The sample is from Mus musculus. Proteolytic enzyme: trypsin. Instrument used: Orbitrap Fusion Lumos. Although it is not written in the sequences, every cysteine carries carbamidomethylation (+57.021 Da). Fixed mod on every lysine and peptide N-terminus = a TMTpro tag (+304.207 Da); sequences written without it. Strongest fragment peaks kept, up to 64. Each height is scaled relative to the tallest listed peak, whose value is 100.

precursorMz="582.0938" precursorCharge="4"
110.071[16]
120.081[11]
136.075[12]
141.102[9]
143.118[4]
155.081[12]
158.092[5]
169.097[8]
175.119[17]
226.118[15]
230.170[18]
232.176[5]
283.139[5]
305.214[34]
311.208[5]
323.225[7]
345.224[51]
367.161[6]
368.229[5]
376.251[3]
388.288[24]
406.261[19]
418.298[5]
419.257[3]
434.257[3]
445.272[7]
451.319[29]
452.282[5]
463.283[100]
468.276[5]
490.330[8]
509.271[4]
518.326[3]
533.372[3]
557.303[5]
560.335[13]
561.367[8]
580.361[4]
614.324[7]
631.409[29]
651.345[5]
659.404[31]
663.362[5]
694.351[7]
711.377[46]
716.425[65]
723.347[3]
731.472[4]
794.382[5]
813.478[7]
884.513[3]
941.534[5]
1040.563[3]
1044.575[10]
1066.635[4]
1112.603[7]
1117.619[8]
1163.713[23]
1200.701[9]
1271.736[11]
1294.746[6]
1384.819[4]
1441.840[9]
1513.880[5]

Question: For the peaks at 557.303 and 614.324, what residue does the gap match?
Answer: Subtraction gives 57.021, which matches the residue mass of glycine (G) (57.021).

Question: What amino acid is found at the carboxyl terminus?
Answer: R, arginine.

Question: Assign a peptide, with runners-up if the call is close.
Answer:
* TGPVGPAGLAGKPGPDGLR 99%

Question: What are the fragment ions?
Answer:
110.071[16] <?>
120.081[11] <?>
136.075[12] <?>
141.102[9] <internal-PA-CO>
143.118[4] <?>
155.081[12] <internal-GP>
158.092[5] <y1-NH3>
169.097[8] <internal-PA>
175.119[17] <y1>
226.118[15] <internal-GPA>
230.170[18] <?>
232.176[5] <?>
283.139[5] <internal-GPAG>
305.214[34] <tag ion>
311.208[5] <?>
323.225[7] <?>
345.224[51] <y3>
367.161[6] <internal-PGPD>
368.229[5] <?>
376.251[3] <?>
388.288[24] <?>
406.261[19] <b1>
418.298[5] <?>
419.257[3] <?>
434.257[3] <?>
445.272[7] <b2-H2O>
451.319[29] <?>
452.282[5] <?>
463.283[100] <b2>
468.276[5] <?>
490.330[8] <internal-GK>
509.271[4] <?>
518.326[3] <?>
533.372[3] <?>
557.303[5] <y5>
560.335[13] <b3>
561.367[8] <internal-AGK>
580.361[4] <?>
614.324[7] <y6>
631.409[29] <a4>
651.345[5] <?>
659.404[31] <b4>
663.362[5] <?>
694.351[7] <y7-NH3>
711.377[46] <y7>
716.425[65] <b5>
723.347[3] <?>
731.472[4] <?>
794.382[5] <?>
813.478[7] <b6>
884.513[3] <b7>
941.534[5] <b8>
1040.563[3] <?>
1044.575[10] <?>
1066.635[4] <?>
1112.603[7] <?>
1117.619[8] <?>
1163.713[23] <?>
1200.701[9] <y9>
1271.736[11] <y10>
1294.746[6] <?>
1384.819[4] <y11>
1441.840[9] <y12>
1513.880[5] <?>

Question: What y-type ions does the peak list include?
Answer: y1, y3, y5, y6, y7, y9, y10, y11 and y12.

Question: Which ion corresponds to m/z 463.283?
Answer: m/z 463.283 is b2: the first 2 residues (TG), charge 1+.

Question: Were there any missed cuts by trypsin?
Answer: It has none.